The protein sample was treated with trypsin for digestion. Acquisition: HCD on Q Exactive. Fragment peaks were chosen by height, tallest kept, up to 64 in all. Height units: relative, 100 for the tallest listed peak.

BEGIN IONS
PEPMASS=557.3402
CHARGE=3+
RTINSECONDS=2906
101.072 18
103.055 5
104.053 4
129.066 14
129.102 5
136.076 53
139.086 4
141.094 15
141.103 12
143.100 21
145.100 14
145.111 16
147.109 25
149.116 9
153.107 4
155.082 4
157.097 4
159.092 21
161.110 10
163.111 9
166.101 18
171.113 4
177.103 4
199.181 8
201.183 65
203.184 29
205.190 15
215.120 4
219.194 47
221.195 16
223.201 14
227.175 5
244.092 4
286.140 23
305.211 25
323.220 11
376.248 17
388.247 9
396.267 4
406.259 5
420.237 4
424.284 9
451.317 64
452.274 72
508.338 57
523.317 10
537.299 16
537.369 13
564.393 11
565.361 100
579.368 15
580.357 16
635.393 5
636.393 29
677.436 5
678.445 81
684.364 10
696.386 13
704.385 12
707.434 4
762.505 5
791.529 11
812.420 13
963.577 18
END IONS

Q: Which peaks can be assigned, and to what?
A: y1 at 451.32, y2 at 508.34, y3 at 579.37, y4 at 636.39, y5 at 707.43, b1 at 452.27, b2 at 565.36, b3 at 678.45, b4 at 791.53, b6 at 963.58, a1 at 424.28, a2 at 537.37, int. GDA at 244.09, int. IGD at 286.14, tag ion at 305.21

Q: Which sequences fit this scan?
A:
- (+304.21)-FIIIGDAGAGK(+304.21), 0.99

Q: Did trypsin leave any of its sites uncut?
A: None were missed.